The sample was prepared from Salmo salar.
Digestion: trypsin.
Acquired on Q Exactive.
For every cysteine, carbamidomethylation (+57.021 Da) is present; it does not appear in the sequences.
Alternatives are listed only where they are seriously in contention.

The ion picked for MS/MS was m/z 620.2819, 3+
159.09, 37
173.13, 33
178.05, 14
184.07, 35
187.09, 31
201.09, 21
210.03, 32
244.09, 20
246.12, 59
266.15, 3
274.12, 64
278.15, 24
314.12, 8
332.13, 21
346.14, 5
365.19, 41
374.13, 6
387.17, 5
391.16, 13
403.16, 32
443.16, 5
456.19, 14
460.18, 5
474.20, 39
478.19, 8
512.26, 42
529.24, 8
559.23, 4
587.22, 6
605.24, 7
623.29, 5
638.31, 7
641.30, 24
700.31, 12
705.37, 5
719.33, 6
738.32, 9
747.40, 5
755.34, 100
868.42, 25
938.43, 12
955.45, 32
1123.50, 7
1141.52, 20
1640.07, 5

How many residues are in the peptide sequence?
16 residues in total.

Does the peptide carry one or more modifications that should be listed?
Negative.

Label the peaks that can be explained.
y6 (755.34), b2 (274.12), a2 (246.12), y4 (512.26), y3 (365.19), b4 (474.20), W immonium (159.09), y8 (955.45), b3 (403.16), y7 (868.42), y5 (641.30), y2 (278.15), EAM internal (332.13), EA internal (201.09), y10 (1141.52), NE internal (244.09), b4-H2O (456.19), NEF internal (391.16), b6-H2O (700.31), y8-NH3 (938.43), y6-NH3 (738.32), EAM-H2O internal (314.12), NEFS internal (478.19), y14+++ (529.24), y10-H2O (1123.50), b5 (605.24), b5-H2O (587.22), WEA internal (387.17), y5-H2O (623.29)

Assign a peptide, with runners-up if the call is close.
SWEAMLGESLNEFSMK
Probability correct: 0.99